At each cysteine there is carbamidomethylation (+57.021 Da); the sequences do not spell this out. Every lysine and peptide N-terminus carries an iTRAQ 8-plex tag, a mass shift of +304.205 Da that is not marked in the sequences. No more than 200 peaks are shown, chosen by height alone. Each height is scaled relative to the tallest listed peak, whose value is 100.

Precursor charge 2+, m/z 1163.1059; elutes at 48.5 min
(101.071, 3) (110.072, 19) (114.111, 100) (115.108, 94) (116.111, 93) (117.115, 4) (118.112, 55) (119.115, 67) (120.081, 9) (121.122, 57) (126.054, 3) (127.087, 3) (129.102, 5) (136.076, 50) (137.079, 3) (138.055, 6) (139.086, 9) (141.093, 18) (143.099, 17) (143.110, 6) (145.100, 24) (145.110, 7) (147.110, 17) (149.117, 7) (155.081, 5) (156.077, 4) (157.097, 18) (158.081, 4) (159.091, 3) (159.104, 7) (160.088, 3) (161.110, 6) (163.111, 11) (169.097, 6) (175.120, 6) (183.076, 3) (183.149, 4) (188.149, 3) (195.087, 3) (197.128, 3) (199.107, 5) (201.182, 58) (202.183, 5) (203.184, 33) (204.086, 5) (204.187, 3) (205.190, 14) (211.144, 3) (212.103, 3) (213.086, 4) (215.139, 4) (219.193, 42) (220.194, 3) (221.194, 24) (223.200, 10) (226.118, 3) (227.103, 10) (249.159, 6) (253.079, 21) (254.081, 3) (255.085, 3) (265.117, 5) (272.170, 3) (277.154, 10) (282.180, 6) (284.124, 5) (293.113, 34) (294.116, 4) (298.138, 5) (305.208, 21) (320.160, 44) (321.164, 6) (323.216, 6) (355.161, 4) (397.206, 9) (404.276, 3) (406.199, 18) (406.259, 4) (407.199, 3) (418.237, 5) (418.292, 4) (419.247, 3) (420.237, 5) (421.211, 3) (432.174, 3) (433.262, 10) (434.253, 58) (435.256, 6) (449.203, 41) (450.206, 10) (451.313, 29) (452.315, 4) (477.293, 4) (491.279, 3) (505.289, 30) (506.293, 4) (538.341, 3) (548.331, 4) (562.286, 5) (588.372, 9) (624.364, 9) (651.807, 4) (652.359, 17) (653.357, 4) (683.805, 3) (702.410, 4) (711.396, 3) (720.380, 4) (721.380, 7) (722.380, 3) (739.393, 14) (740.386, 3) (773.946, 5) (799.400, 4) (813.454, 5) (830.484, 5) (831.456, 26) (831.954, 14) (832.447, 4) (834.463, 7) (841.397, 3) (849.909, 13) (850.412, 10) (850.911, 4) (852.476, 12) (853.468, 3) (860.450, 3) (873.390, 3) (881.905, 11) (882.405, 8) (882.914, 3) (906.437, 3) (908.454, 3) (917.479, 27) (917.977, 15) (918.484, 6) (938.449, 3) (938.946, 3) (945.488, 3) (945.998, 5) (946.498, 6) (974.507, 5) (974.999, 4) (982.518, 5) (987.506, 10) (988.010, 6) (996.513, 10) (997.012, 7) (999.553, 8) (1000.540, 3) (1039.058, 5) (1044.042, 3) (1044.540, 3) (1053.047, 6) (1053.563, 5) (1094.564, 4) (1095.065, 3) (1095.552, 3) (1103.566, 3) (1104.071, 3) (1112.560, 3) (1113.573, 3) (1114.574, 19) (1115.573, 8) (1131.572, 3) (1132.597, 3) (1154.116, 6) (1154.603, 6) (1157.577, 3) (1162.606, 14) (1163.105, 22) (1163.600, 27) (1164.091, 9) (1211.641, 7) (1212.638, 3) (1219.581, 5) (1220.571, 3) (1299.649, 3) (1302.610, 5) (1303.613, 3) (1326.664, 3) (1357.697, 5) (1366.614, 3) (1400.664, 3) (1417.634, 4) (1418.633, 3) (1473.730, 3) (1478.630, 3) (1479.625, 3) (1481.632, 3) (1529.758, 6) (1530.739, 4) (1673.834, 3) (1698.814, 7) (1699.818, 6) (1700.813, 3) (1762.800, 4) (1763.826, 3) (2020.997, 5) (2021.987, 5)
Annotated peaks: reporter (114.111) | reporter (115.108) | reporter (116.111) | reporter (119.115) | b1+ (434.253) | reporter (121.122) | reporter (118.112) | b2+ (505.289) | precursor++ isotope (1163.600) | b11++ (917.479) | b9++ (831.456) | precursor++ (1163.105) | b7+ (1114.574) | b3+ (652.359) | b11++ isotope (917.977) | b9++ isotope (831.954) | b4+ (739.393) | b5+ (852.476) | b13-H2O++ (987.506) | b13++ (996.513) | precursor++ 2nd isotope (1164.091) | a3+ (624.364) | b6+ (999.553) | b7+ isotope (1115.573) | b13++ isotope (997.012) | b5-H2O+ (834.463) | y9+ (1211.641) | b4-H2O+ (721.380) | b13-H2O++ isotope (988.010) | precursor-NH3++ (1154.603) | b14++ (1053.047) | precursor-H2O++ (1154.116) | b12++ isotope (946.498) | b11++ 2nd isotope (918.484) | b1+ isotope (435.256) | b12++ (945.998) | b8++ (773.946) | int. DKDG (720.380) | b2+ isotope (506.293) | a1+ (406.259) | b15-H2O++ (1094.564) | reporter (117.115) | b3+ isotope (653.357) | a2+ (477.293) | y13+ (1673.834) | b14-H2O++ (1044.042) | b15++ (1103.566) | b14-H2O++ isotope (1044.540) | a4+ (711.396) | y11+ (1473.730) | y9+ isotope (1212.638) | b4-H2O+ isotope (722.380) | b15-H2O++ isotope (1095.065) | b15++ isotope (1104.071) | y10+ (1326.664)
Proposed sequence: EAFSLFDKDGDGTITT
Estimated confidence: confident
Mods: only the fixed ones
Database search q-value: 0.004
Neutral mass: 2324.197 Da
Specificity: one end was not made by the enzyme
Stretches of unproven order: G10-D11

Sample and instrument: The biological material was derived from Penaeus vannamei. The sample: material: hepatopancreas; treatment: white spot syndrome virus infection; time: 12 h post infection. Enzyme used for proteolysis: trypsin. The experiment used Q Exactive HF as its mass spectrometer.